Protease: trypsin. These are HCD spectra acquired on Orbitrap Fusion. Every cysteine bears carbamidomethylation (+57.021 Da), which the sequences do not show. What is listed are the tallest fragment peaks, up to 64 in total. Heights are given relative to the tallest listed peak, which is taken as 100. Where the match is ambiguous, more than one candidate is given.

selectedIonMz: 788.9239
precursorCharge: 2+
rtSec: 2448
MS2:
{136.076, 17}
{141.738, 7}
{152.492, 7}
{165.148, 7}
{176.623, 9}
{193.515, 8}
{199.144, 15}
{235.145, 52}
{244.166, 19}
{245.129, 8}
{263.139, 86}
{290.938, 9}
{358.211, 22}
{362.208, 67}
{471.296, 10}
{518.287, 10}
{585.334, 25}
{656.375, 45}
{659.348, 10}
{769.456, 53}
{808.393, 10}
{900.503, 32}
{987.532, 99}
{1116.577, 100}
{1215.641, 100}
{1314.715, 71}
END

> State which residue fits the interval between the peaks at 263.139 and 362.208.
With a residue mass of 99.068, valine (V) matches the gap of 99.069.

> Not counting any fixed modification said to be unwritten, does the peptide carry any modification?
No, there is none to report.

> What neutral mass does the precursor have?
1575.833 Da, i.e. (m/z − 1.00728) × 2.

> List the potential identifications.
YVVVESMLANLNPK, probability 0.99

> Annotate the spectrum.
- 1116.577: y10
- 1215.641: y11
- 987.532: y9
- 263.139: b2
- 1314.715: y12
- 362.208: b3
- 769.456: y7
- 235.145: a2
- 656.375: y6
- 900.503: y8
- 585.334: y5
- 358.211: y3
- 244.166: y2
- 136.076: Y immonium
- 199.144: internal VV
- 471.296: y4
- 659.348: b6-18
- 808.393: b7
- 245.129: b2-18

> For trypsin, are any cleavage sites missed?
Missed cleavages: none.